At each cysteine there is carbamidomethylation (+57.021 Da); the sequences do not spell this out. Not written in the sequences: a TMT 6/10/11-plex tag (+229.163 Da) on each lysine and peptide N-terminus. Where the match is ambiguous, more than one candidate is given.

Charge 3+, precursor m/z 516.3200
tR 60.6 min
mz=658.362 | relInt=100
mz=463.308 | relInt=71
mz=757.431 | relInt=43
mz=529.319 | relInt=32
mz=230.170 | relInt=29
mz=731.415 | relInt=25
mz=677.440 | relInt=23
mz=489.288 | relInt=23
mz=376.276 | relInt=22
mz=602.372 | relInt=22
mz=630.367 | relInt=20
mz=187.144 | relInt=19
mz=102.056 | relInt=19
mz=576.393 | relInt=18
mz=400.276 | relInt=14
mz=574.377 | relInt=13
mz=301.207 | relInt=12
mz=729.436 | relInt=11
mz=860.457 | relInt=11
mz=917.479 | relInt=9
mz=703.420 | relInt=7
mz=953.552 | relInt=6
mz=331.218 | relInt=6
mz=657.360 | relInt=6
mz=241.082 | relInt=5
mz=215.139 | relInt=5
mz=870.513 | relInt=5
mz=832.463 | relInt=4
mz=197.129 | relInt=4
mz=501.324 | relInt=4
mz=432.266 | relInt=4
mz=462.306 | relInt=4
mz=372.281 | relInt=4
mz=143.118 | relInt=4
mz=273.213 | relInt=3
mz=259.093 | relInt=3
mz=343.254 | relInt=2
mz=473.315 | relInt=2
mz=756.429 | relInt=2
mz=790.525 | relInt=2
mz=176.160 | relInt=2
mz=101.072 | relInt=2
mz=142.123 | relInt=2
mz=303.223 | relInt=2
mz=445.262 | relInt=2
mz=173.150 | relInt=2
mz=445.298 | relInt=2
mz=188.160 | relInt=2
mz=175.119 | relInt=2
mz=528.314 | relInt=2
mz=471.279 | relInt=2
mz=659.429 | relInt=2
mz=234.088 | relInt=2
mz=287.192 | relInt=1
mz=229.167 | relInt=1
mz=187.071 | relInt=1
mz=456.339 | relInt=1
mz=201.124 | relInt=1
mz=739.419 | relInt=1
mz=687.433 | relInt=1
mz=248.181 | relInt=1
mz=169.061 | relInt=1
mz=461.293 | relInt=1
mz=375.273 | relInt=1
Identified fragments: 376.276 -> y1 +K | 463.308 -> y2 +S | 576.393 -> y3 +I | 677.440 -> y4 +T | 790.525 -> y5 +I | 445.298 -> y6^2 +V | 301.207 -> b1 +A | 400.276 -> b2 +V | 529.319 -> b3 +E | 658.362 -> b4 +E | 757.431 -> b5 +V | 870.513 -> b6 +I | 659.429 -> y4-H2O | 739.419 -> b5-H2O | 953.552 -> b7-H2O | 273.213 -> a1 | 372.281 -> a2 | 501.324 -> a3 | 630.367 -> a4 | 729.436 -> a5 | 187.144 -> int. IT-CO | 197.129 -> int. IT-H2O | 201.124 -> int. IS | 215.139 -> int. IT | 241.082 -> int. EE-H2O | 259.093 -> int. EE | 102.056 -> E immonium | 230.170 -> whole tag
Assignment: AVEEVITISK [99%]
Elemental formula: C64[13C]8H125N13[15N]2O21
Calculated mass: 1545.9384 Da
Matched intensity: 73%
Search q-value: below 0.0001
Residues whose order the peaks leave open: none

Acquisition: The sample derives from Mus musculus. The sample: material: skeletal muscle. Digested with trypsin. Spectra were acquired on Q Exactive HF.